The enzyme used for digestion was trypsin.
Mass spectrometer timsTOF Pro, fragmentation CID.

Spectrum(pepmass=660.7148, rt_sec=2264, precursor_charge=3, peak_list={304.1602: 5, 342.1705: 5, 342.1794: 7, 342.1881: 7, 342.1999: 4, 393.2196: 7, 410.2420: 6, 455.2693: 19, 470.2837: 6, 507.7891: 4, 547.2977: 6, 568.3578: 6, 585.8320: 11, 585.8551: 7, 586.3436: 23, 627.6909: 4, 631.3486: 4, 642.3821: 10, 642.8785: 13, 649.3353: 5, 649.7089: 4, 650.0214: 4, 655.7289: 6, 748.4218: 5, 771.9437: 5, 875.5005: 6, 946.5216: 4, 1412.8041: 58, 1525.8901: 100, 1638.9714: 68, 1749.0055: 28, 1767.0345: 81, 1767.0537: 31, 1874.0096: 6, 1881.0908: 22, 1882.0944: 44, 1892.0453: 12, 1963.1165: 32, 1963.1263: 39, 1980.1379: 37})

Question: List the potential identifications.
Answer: VNQLIEIRPGIVTKDER
Confidence in the match: confident, 99%
Lower-ranked matches: none close

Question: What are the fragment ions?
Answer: {"547.30": "y4", "507.79": "y9^2", "642.38": "y11^2", "1412.80": "y12", "1525.89": "y13", "1638.97": "y14", "1767.03": "y15", "1881.09": "y16", "342.18": "b3", "455.27": "b4", "568.36": "b5", "1749.01": "y15-H2O", "875.50": "y15-NH3^2", "1980.14": "prec", "642.88": "y11^2 iso1", "1882.09": "y16 iso1"}

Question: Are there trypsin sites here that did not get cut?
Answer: 1 (after K14).